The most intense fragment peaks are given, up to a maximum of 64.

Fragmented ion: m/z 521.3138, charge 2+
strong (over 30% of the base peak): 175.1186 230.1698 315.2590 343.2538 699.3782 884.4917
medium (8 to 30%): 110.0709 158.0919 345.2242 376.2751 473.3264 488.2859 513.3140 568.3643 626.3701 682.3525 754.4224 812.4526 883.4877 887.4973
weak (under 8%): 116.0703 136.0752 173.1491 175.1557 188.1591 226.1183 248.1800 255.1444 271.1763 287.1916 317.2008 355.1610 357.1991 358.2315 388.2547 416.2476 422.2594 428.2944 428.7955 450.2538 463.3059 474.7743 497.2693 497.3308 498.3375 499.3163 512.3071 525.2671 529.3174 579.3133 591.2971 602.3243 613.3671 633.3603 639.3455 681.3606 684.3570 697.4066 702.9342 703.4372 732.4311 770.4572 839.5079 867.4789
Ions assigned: 175.1186: y(1)+ +R; 345.2242: y(3)+ +GL; 602.3243: y(6)+ +GAE; 699.3782: y(7)+ +P; 343.2538: b(1)+ +[TMT6plex]-I; 497.3308: b(3)+ +PG; 568.3643: b(4)+ +A; 697.4066: b(5)+ +E; 754.4224: b(6)+ +G; 158.0919: y(1)-NH3+; 271.1763: y(2)-NH3+; 681.3606: y(7)-H2O+; 682.3525: y(7)-NH3+; 315.2590: a(1)+; 512.3071: parent-H2O++; 226.1183: internal PGA; 355.1610: internal PGAE; 525.2671: internal PGAEGL; 230.1698: intact tag
Candidate: [TMT6plex]-IPGAEGLR
Estimated probability: 99%
Chemical formula: C43[13C]4H81N12[15N]O13 | Error: -4.9 ppm | Matched intensity: 58% | Measured neutral mass: 1040.613 Da | Residues the ladder does not order: none

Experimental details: Species in the dataset: Homo sapiens and Mus musculus. Sample conditions: method: TMT isobaric labelling, high pH reversed-phase fractionation, nanoLC-MS/MS DDA; fraction: fraction 11. Cleaved with trypsin. How were the ions fragmented? By HCD.